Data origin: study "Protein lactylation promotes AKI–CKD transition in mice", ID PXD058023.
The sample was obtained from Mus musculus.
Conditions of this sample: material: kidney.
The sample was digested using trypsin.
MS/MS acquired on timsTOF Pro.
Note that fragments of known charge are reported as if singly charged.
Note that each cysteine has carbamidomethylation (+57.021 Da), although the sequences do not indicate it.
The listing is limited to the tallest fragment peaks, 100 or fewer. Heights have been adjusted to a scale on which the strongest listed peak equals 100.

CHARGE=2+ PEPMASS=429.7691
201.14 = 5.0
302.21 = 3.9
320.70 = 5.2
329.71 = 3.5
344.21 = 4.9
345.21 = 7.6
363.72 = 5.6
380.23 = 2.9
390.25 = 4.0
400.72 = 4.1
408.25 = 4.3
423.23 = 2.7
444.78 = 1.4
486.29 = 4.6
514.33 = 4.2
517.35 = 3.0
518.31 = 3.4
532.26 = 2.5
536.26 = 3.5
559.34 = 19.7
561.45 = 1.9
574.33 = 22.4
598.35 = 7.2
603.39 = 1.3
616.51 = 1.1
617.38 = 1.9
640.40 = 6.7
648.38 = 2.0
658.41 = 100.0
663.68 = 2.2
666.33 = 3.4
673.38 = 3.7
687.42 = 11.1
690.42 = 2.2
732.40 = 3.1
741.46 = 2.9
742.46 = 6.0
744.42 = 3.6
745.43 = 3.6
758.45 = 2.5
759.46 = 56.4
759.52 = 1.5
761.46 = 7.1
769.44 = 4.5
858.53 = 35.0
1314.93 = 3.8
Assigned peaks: 345.21 is y3 +TPK, 559.34 is y4 +K(hib), 658.41 is y5 +V, 329.71 is y5++, 759.46 is y6 +T, 514.33 is b4, 640.40 is y5-H2O, 320.70 is y5-H2O++, 741.46 is y6-H2O, 598.35 is b5-NH3, 858.53 is prec
Rank 1: VTVK(hib)TPK
Certainty: probable
Modified residues: hydroxyisobutyrylation on K4 | Chemical formula: C39H71N9O12 | Calculated mass: 857.5222 Da | Precursor mass error: +1.7 ppm | Cleavages seen: 4 of 6 | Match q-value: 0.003 | Measured neutral mass: 857.524 Da